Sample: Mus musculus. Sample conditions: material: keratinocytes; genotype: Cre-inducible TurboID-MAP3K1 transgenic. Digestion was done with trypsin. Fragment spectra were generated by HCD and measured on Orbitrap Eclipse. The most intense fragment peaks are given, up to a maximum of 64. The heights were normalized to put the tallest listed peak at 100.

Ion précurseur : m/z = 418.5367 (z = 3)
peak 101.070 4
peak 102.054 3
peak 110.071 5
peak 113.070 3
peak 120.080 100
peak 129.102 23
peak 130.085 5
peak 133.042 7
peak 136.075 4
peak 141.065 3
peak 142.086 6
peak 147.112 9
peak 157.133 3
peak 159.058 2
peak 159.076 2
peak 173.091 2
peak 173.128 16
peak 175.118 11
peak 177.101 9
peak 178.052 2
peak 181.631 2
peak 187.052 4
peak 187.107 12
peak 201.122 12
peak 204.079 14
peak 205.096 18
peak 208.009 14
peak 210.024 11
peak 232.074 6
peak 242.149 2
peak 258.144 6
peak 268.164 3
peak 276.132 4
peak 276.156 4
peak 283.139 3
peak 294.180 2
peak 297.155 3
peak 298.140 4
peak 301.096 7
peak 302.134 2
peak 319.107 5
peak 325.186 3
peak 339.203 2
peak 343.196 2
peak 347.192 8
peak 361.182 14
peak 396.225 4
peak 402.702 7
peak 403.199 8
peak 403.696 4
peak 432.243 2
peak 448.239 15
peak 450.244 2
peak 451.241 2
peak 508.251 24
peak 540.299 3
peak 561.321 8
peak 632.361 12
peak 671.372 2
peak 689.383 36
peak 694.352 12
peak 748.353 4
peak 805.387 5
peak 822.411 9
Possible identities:
#1 C[Carbamidomethyl]ASIQK[Carboxymethyl]FGER 0.35
#2 C[Carbamidomethyl]ASLQK[Carboxymethyl]FGER 0.35
Neutral mass: 1252.588 Da
Interpreted peaks (best match):
peak 101.070 4 <imm(Q)>
peak 102.054 3 <imm(E)>
peak 110.071 5 <?>
peak 113.070 3 <?>
peak 120.080 100 <imm(F)>
peak 129.102 23 <?>
peak 130.085 5 <?>
peak 133.042 7 <a1>
peak 136.075 4 <?>
peak 141.065 3 <internal-AS-18>
peak 142.086 6 <?>
peak 147.112 9 <?>
peak 157.133 3 <?>
peak 159.058 2 <?>
peak 159.076 2 <internal-AS>
peak 173.091 2 <?>
peak 173.128 16 <internal-SI-28>
peak 175.118 11 <y1>
peak 177.101 9 <internal-FG-28>
peak 178.052 2 <?>
peak 181.631 2 <?>
peak 187.052 4 <?>
peak 187.107 12 <?>
peak 201.122 12 <internal-SI>
peak 204.079 14 <a2>
peak 205.096 18 <internal-FG>
peak 208.009 14 <?>
peak 210.024 11 <?>
peak 232.074 6 <b2>
peak 242.149 2 <internal-IQ>
peak 258.144 6 <?>
peak 268.164 3 <?>
peak 276.132 4 <?>
peak 276.156 4 <?>
peak 283.139 3 <?>
peak 294.180 2 <?>
peak 297.155 3 <?>
peak 298.140 4 <?>
peak 301.096 7 <b3-18>
peak 302.134 2 <?>
peak 319.107 5 <b3>
peak 325.186 3 <?>
peak 339.203 2 <?>
peak 343.196 2 <?>
peak 347.192 8 <?>
peak 361.182 14 <y3>
peak 396.225 4 <?>
peak 402.702 7 <y6-18(2+)>
peak 403.199 8 <y6-17(2+)>
peak 403.696 4 <?>
peak 432.243 2 <?>
peak 448.239 15 <?>
peak 450.244 2 <?>
peak 451.241 2 <?>
peak 508.251 24 <y4>
peak 540.299 3 <?>
peak 561.321 8 <?>
peak 632.361 12 <?>
peak 671.372 2 <?>
peak 689.383 36 <?>
peak 694.352 12 <y5>
peak 748.353 4 <?>
peak 805.387 5 <y6-17>
peak 822.411 9 <y6>